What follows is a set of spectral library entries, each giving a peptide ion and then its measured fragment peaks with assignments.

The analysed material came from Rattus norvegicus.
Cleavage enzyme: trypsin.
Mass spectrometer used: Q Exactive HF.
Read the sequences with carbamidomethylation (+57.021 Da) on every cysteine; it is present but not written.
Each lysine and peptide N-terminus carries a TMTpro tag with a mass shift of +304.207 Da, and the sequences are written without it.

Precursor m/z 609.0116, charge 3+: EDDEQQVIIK
110.071 2
146.092 3
147.076 2
175.119 1
182.128 2
183.113 2
185.165 3 VI-CO internal
199.180 4
200.139 3 QV-CO internal
213.160 2 VI internal
228.134 2 QV internal
230.170 5
231.061 1 DD internal
233.180 4
239.114 3
240.098 13 EQ-H2O internal
245.077 5 DE internal
257.124 5 QQ internal
258.109 4 EQ internal
294.145 1
305.214 8 intact tag
323.225 2
351.129 4
360.103 2 DDE internal
369.141 2
388.287 3
397.179 5
434.257 17 b1
451.320 73 y1
461.209 2
531.274 5 b2-H2O
549.284 24 b2
564.404 86 y2
646.300 6 b3-H2O
664.311 100 b3
677.488 60 y3
765.359 5 a4
766.361 6
775.341 7 b4-H2O
776.555 5 y4
777.559 10
793.353 28 b4
794.356 68
810.380 5
886.391 2
893.415 2 a5
894.419 7
904.403 4
905.617 2
921.411 14 b5
922.414 44
938.438 1
939.441 4
1005.473 2
1022.478 6
1032.462 3
1033.448 5
1050.473 44
1104.523 2
1132.521 1
1149.541 12
1667.941 2
1670.948 4
1828.073 3
Chance of being right: 99%

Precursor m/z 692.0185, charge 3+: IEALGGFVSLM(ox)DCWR
110.071 7
120.081 100 imm F
136.076 10
147.076 25
173.128 9
175.119 13 y1
177.102 5
199.071 13
216.098 7
233.129 7
261.124 5
270.109 18
290.081 21
305.215 7 intact tag
361.118 6
375.213 5
390.304 6 a1
418.299 20 b1
428.262 55
451.320 12
476.145 7
508.342 8
521.229 18 y3
531.383 9
543.289 12
547.341 21 b2
548.374 14
565.367 6
600.369 5 b3-H2O
618.379 56 b3
623.369 15
630.219 5
636.256 15 y4
644.467 6
661.385 11
664.311 10
719.294 20 y5-CH4SO
731.463 27 b4
736.453 8
759.494 15
770.415 8
774.468 12
777.395 21
783.292 20 y5
788.484 23 b5
792.495 8
807.385 5
832.378 16 y6-CH4SO
845.505 85 b6
884.458 12
890.479 8
896.375 9 y6
919.409 66 y7-CH4SO
964.580 12 a7
978.566 5
983.408 38 y7
985.507 28
992.574 25 b7
1018.473 19 y8-CH4SO
1082.480 12 y8
1098.591 12
1122.622 7
1279.589 8 y11-CH4SO
1313.681 11
Chance of being right: 99%

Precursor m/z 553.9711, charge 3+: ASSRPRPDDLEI
110.071 11
115.087 3
120.081 5
197.129 10
230.170 4
243.134 12 y2-H2O
305.214 3 intact tag
323.225 14
328.114 5 PDD internal
376.251 4 b1
451.320 5
581.268 6 PRPDD internal
706.417 9 b4
742.392 7
764.897 4
841.406 6
894.404 7
942.544 9 b6-NH3
954.490 21 y8
1010.513 10
1013.523 19
1040.516 6
1056.565 5
1099.666 4
1108.517 9
1110.523 6
1111.524 12
1125.541 17
1128.550 39
1139.518 4
1154.621 9 b8-NH3
1155.543 9
1171.650 42 b8
1197.673 3
1214.692 18
1224.611 3
1244.655 6
1267.630 7 y11-NH3
1268.664 3 b9-H2O
1269.651 100 b9-NH3
1286.677 99 b9
1324.648 4
1338.668 4
1342.681 8
1368.667 24
1382.735 19 b10-NH3
1385.678 23
1388.688 50
1399.762 8 b10
1415.678 10
1417.771 4
1430.737 3
1468.759 4
1481.740 7
1484.749 8
1486.769 3
1498.761 39
1500.809 21 a11
1501.771 96
1511.775 13 b11-NH3
1528.803 22 b11
1529.767 11
1546.814 81
1659.898 82 precursor
Chance of being right: 99%

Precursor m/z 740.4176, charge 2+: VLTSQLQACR
110.071 3
158.092 1 y1-NH3
175.119 6 y1
230.170 3
233.180 2
305.214 4 intact tag
318.123 2 y2-NH3
323.225 2
376.288 4 a1
389.160 1 y3-NH3
404.283 10 b1
406.186 1 y3
451.319 1
478.275 1
481.240 1
517.366 4 b2
534.245 1 y4
611.352 1
613.344 2
618.414 4 b3
641.339 5
647.329 1 y5
705.447 1 b4
712.412 1
722.381 1
731.411 2 precursor-H2O²⁺
775.387 1 y6
815.494 1 b5-H2O
833.505 5 b5
862.419 3 y7
946.590 4 b6
963.467 7 y8
1011.558 1
1074.647 2 b7
1076.551 16 y9
1145.684 1 b8
1175.620 3
1227.679 1
1247.653 4
1250.665 4
1254.698 4
1258.716 7
1274.663 2
1278.677 3
1301.664 7
1305.678 8
1318.688 76
1322.701 79
1347.686 6
1350.696 5
1388.819 1
1415.836 8
1435.802 1
1462.803 1
1479.828 100 precursor
Chance of being right: 99%

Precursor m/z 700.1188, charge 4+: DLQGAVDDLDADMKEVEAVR
110.071 13
120.081 13
136.076 15
175.119 11 y1
230.170 8
305.215 10 intact tag
323.225 12
404.283 15
420.241 31 b1
427.219 11
434.257 10
447.325 8
451.320 32
474.267 8 y4
505.330 13 a2
533.325 28 b2
550.353 17
564.404 12
633.389 11 a3
633.394 52
644.394 50
661.384 42 b3
702.379 9 y6
718.405 100 b4
746.474 73
761.447 13 a5
772.417 10 b5-NH3
789.443 70 b5
810.468 17
828.478 13
845.542 39
923.552 10
944.610 11
973.637 41
1068.655 41
1070.605 17
1107.590 8
1118.565 11 b8
1134.679 10 y7
1141.642 12
1169.702 26
1224.740 9
1265.717 15 y8
1282.786 23
1290.647 19
1380.748 19 y9
1395.871 14
1406.677 8
1409.687 11
1451.786 47 y10
1558.934 20
1566.811 64 y11
1624.930 9
1679.895 32 y12
1739.960 22
1749.816 9
1752.825 13
1794.922 36 y13
1853.045 15
1891.933 10 y14-H2O
1909.949 77 y14
1952.114 12
2009.016 27 y15
2137.078 11 y17
Chance of being right: 99%